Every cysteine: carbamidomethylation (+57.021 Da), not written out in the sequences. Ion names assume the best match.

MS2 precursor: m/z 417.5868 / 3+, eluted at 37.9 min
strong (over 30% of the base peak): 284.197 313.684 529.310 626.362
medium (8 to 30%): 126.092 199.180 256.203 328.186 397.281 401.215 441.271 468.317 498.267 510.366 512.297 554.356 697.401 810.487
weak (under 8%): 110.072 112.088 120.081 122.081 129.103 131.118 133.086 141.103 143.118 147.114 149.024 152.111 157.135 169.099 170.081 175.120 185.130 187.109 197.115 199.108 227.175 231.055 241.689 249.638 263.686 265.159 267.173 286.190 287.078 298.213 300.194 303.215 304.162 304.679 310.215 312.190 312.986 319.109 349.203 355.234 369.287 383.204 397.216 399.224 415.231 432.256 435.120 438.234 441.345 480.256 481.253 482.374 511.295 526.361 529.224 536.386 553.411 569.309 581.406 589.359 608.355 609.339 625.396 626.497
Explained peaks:
- 112.088: Imm-R-NH3
- 129.103: y1-H2O
- 141.103: int. AP-CO
- 147.114: y1
- 152.111: y2²⁺
- 157.135: int. IA-CO
- 169.099: int. AP
- 185.130: int. IA
- 199.180: int. II-CO
- 227.175: int. II
- 265.159: y4²⁺
- 286.190: y2-NH3
- 298.213: int. IIA
- 300.194: a2
- 303.215: y2
- 304.679: y5-H2O²⁺
- 313.684: y5²⁺
- 328.186: b2
- 349.203: y6²⁺
- 383.204: int. PER
- 415.231: y3-NH3
- 432.256: y3
- 441.271: b3
- 480.256: int. PPER
- 511.295: y4-H2O
- 526.361: a4
- 529.310: y4
- 554.356: b4
- 609.339: y5-NH3
- 625.396: b5
- 626.362: y5
- 697.401: y6
- 810.487: y7
Best candidate: IK[Malonyl]IIAPPERK 99%
Formula: C57H99N15O16 | Error: -0.7 ppm | Bonds covered: 8 of 9 | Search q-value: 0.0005 | Neutral mass: 1249.739 Da | Order not fixed by the main ion series: I1-K2

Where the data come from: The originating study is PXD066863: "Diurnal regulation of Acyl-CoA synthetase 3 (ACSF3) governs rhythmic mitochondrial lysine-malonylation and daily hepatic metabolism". Sample organism: Mus musculus. The sample: material: liver; genotype: Acsf3 knockdown (sh-Acsf3); time: 21 hour; extract: anti-malonyl-lysine antibody enrichment; spike-in: heavy SILAC liver reference mix. For digestion, trypsin was used. Instrument: Orbitrap Exploris 480 (fragmentation by HCD).